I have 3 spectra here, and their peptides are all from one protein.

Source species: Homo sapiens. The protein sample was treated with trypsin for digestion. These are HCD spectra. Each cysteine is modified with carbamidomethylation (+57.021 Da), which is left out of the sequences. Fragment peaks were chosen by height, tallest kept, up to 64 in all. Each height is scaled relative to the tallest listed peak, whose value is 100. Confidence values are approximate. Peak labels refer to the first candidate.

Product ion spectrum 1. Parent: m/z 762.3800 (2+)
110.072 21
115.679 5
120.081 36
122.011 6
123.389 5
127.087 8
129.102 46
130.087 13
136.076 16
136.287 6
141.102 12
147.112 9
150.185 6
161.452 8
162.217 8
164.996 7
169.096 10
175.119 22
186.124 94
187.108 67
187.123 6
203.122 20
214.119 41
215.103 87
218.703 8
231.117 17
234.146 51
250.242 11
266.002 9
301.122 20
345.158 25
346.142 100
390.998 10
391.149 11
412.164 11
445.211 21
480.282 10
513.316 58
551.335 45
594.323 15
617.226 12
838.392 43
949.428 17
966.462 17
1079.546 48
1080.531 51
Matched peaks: 147.112 is y1+ +K | 234.146 is y2+ +S | 480.282 is y4+ +FV | 594.323 is y5+ +N | 838.392 is y7+ +DE | 966.462 is y8+ +Q | 1079.546 is y9+ +L | 215.103 is b2+ +N(deam)V | 346.142 is b3+ +M | 445.211 is b4+ +V | 129.102 is y1-H2O+ | 130.087 is y1-NH3+ | 949.428 is y8-NH3+ | 187.108 is a2+ | 203.122 is internal VM-CO | 231.117 is internal VM | 120.081 is imm. F
Leading candidate: N(deam)VMVLQDENFVSK
P(correct): 0.90

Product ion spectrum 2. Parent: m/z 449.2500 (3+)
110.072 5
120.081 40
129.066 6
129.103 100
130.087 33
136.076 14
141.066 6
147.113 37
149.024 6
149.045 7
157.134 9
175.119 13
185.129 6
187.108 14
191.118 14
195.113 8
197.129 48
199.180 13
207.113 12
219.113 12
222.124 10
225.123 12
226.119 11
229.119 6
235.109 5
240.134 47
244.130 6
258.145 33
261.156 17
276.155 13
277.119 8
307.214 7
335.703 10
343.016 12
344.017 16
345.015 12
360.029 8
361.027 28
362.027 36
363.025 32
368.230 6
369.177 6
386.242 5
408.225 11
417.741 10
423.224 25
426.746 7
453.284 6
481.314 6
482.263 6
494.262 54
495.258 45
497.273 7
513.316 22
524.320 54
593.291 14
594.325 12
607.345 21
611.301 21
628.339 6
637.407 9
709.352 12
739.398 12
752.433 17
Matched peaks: 147.113 is y1+ +K | 276.155 is y2+ +E | 423.224 is y3+ +F | 494.262 is y4+ +A | 607.345 is y5+ +L | 225.123 is b2+ +(pyro)-QL | 482.263 is b4+ +EK | 611.301 is b5+ +E | 739.398 is b6+ +K | 426.746 is b7++ +L | 129.103 is y1-H2O+ | 130.087 is y1-NH3+ | 258.145 is y2-H2O+ | 207.113 is b2-H2O+ | 593.291 is b5-H2O+ | 417.741 is b7-H2O++ | 197.129 is a2+ | 368.230 is internal KEK-H2O | 386.242 is internal KEK | 120.081 is imm. F
Leading candidate: (pyro)-QLEKEKLAFEK
P(correct): 0.99

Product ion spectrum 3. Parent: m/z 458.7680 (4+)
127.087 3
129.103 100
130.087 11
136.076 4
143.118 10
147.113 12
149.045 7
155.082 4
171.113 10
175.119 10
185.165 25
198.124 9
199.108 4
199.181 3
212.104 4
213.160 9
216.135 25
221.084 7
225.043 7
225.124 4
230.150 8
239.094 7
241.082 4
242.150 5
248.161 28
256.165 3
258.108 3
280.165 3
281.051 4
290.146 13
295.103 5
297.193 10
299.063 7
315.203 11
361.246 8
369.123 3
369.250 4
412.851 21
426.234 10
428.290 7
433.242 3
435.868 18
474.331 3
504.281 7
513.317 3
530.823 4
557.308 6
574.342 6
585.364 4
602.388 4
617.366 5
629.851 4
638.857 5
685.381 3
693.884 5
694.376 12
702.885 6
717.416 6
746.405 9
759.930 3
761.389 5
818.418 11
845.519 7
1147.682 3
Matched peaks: 147.113 is y1+ +K | 248.161 is y2+ +T | 361.246 is y3+ +I | 474.331 is y4+ +L | 602.388 is y5+ +Q | 717.416 is y6+ +D | 845.519 is y7+ +K | 530.823 is y9++ +SK | 1147.682 is y10+ +S | 574.342 is y10++ | 638.857 is y11++ +E | 426.234 is y11+++ | 702.885 is y12++ +Q | 216.135 is b2+ +SK | 315.203 is b3+ +V | 428.290 is b4+ +L | 685.381 is b6+ +QE | 129.103 is y1-H2O+ | 130.087 is y1-NH3+ | 230.150 is y2-H2O+ | 585.364 is y5-NH3+ | 629.851 is y11-H2O++ | 693.884 is y12-H2O++ | 694.376 is y12-NH3++ | 198.124 is b2-H2O+ | 199.108 is b2-NH3+ | 297.193 is b3-H2O+
Leading candidate: SKVLQESSKKDQLITK
P(correct): 0.99

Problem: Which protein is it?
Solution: Spermatogenesis-associated protein 24 (SPATA24, Q86W54).

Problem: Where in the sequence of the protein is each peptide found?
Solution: NVMVLQDENFVSK (38-50), QLEKEKLAFEK (94-104), SKVLQESSKKDQLITK (111-126).

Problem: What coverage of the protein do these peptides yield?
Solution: A total of 40 of 205 residues (20%).